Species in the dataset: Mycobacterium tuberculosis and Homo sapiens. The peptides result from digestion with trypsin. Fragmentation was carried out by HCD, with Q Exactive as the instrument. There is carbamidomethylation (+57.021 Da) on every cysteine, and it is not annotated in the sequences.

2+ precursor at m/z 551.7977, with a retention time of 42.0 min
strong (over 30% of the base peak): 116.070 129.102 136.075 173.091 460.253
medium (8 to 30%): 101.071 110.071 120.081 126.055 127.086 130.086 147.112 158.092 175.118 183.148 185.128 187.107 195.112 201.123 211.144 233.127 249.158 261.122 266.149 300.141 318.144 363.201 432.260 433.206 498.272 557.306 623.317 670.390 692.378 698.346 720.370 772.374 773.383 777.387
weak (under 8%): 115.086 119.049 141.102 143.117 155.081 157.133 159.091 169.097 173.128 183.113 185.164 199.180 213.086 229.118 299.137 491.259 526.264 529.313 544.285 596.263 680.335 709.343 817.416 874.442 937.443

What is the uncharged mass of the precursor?
It comes to 1101.581 Da, via (m/z − 1.00728) × 2.

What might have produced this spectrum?
IPPPPPAPYGP
Confidence in the match: very high

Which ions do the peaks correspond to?
y1 at 116.070, y2 at 173.091, y4 at 433.206, y7 at 698.346, b2 at 211.144, b7 at 670.390, y2-H2O at 155.081, y3-H2O at 318.144, a2 at 183.148, int. PPA at 266.149, int. PPPA at 363.201, int. PPPPA at 460.253, int. PPAPY at 526.264, int. PPPPPA at 557.306, int. PPPAPY at 623.317, imm Y at 136.075

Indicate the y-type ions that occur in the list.
y1, y2, y4 and y7.